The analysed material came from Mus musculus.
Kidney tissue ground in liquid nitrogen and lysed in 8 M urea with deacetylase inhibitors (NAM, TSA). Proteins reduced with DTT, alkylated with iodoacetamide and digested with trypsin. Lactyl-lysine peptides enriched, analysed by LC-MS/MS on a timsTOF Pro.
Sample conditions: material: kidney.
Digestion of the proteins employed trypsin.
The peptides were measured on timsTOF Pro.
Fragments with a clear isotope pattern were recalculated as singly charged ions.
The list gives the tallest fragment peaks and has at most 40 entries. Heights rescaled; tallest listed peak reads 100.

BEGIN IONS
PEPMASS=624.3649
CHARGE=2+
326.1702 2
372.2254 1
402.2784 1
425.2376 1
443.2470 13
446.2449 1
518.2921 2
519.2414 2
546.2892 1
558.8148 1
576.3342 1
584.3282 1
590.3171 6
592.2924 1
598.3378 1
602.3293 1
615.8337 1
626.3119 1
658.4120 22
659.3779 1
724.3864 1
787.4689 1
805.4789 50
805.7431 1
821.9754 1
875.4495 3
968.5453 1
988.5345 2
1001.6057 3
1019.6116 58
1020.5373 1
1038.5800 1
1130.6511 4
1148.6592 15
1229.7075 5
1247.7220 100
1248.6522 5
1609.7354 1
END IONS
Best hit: VEK[hydroxyisobutyryl]FGDLILK
Probability: 90%
Next best: nothing close
Mods: hydroxyisobutyrylation on K3 | Monoisotopic mass: 1246.7173 Da | Bond coverage: 6 of 9 | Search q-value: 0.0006 | Measured neutral mass: 1246.715 Da | Residues the ladder does not order: G5-L7, L9-K10
Interpreted peaks:
658.4120  y6
805.4789  y7
1019.6116  y8
1148.6592  y9
443.2470  b3
590.3171  b4
875.4495  b7
988.5345  b8
787.4689  y7-H2O
1001.6057  y8-H2O
1130.6511  y9-H2O
425.2376  b3-H2O
1247.7220  precursor